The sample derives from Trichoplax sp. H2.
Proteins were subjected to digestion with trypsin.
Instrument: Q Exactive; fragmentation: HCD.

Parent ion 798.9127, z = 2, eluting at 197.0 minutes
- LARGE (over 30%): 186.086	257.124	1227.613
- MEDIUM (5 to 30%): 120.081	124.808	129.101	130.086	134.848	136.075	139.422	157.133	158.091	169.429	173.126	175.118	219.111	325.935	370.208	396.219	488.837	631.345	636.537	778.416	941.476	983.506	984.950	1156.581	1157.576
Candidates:
1) NAAIANTYFTAGINR	high
PTMs: none
Matched intensity: 70%
Cleavages seen: 8 of 14
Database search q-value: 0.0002
Source protein: Beta-ureidopropionase (TRIADDRAFT_26813, B3RYX4)
Residues: 273-287
Neutral mass: 1595.811 Da
Order taken from the database: N1-A2, N6-T7, T10-N14
Assigned peaks:
120.08 imm. F
136.08 imm. Y
158.09 a2
175.12 y1
186.09 b2
257.12 b3
370.21 b4
631.35 y6
778.42 y7
941.48 y8
1156.58 y10
1157.58 y10 M+1
1227.61 y11